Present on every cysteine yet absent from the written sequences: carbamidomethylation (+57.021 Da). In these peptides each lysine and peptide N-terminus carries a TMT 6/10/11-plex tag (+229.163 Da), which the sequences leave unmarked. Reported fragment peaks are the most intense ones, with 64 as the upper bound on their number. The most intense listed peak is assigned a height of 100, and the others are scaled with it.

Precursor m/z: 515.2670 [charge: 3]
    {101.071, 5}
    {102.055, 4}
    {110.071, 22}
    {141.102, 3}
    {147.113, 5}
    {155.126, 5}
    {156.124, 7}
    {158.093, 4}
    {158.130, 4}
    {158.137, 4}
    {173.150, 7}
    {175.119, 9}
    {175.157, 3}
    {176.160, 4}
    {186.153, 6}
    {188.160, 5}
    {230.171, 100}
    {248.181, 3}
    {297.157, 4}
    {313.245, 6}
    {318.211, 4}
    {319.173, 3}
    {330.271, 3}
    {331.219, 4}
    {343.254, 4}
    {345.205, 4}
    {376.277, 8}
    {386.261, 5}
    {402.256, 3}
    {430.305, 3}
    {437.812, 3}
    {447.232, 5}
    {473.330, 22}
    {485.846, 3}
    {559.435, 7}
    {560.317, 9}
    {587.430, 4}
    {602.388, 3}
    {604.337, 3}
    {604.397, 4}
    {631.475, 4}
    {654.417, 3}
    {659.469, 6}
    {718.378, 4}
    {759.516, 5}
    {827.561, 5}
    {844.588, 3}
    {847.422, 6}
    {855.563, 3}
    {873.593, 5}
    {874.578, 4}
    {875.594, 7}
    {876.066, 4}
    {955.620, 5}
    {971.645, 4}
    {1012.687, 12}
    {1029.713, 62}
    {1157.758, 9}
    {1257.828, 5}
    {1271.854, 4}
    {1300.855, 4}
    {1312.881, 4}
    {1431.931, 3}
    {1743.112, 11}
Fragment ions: [(230.171, "cleaved tag"), (110.071, "imm(H)"), (175.119, "y1"), (560.317, "y5"), (847.422, "b5"), (447.232, "y4"), (101.071, "imm(Q)"), (158.093, "y1-NH3"), (718.378, "b4"), (102.055, "imm(E)"), (343.254, "b1"), (319.173, "y3"), (604.337, "b3")]
ID: LTCNEHLQSGR
Reliability: high
PTMs: only the fixed ones; Error: +1.0 ppm; Matched intensity: 36%; Bond coverage: 8 of 10; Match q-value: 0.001; Protein: FYVE, RhoGEF and PH domain-containing protein 6 (FGD6, Q6ZV73); Stretches of unproven order: T2-C3, S9-G10

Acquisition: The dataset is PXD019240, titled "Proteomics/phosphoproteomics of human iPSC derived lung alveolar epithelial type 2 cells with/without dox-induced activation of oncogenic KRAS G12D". organism=Homo sapiens. Conditions of this sample: strain: iPSC line with NKX2-1 GFP and SFTPC tdTomato reporters; material: iPSC-derived alveolar epithelial type 2 cells; genotype: doxycycline-inducible KRAS G12D in AAVS1; extract: whole proteome; tmt mix: doxycycline vs vehicle. Enzyme used for proteolysis: trypsin. These spectra were measured on Q Exactive HF-X. Charge deconvolution was applied to those fragments whose charge was readable.